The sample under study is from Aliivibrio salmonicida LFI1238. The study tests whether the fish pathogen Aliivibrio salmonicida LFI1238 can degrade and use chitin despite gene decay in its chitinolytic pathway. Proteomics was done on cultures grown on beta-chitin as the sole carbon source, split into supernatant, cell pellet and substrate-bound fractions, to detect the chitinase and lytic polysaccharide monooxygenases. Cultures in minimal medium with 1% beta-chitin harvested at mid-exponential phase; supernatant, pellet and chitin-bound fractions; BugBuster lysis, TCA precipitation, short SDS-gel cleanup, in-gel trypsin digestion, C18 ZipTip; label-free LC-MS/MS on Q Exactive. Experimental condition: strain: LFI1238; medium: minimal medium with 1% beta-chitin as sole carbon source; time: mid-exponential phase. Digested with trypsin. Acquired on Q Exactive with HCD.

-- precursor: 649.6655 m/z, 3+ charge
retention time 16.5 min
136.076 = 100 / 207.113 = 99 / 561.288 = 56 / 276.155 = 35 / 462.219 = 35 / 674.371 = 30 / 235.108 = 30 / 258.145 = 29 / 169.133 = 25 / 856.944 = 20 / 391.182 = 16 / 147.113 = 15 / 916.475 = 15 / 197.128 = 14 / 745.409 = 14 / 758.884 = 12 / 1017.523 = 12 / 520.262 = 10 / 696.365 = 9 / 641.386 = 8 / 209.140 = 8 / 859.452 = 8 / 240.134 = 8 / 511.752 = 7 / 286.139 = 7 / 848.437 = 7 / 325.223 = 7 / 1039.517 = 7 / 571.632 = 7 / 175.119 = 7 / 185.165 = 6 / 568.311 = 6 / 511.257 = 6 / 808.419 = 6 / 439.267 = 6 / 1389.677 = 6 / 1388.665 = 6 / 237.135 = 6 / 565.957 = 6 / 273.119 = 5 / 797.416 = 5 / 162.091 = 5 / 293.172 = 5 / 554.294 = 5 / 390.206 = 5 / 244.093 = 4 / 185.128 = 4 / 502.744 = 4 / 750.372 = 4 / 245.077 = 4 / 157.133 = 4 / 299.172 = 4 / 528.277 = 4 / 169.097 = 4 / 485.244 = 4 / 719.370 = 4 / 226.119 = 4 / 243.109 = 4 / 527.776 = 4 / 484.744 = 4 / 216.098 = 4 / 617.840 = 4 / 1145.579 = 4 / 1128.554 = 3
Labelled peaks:
147.11: y(1)
276.16: y(2)
391.18: y(3)
462.22: y(4)
561.29: y(5)
674.37: y(6)
745.41: y(7)
859.45: y(8)
916.48: y(9)
1017.52: y(10)
1145.58: y(11)
1388.67: y(13)
758.88: y(14) 2+
808.42: y(15) 2+
856.94: y(16) 2+
571.63: y(16) 3+
235.11: b(2)
258.15: y(2)-H2O
1128.55: y(11)-NH3
750.37: y(14)-NH3 2+
848.44: y(16)-NH3 2+
207.11: a(2)
157.13: AI-CO internal
169.10: AP internal
169.13: PV-CO internal
185.13: AI internal
197.13: PV internal
216.10: NE-CO internal
243.11: GNA internal
244.09: NE internal
245.08: DE internal
273.12: TGN internal
286.14: VAD internal
299.17: NAI internal
325.22: PVK internal
439.27: PVKN internal
568.31: PVKNE internal
696.37: PVKNEQ internal
136.08: immonium Y
1389.68: y(13) isotope
Candidate: YAPVKNEQTGNAIVADEK
Chance of being right: 99%
Elemental formula: C84H135N23O30 | Calculated monoisotopic mass: 1945.9745 Da | Bond coverage: 15 of 17 | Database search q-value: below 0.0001 | Source protein: Sigma-54 dependent response regulator (flaM, B6EJE0) | Location: 118-135 | Measured neutral mass: 1945.975 Da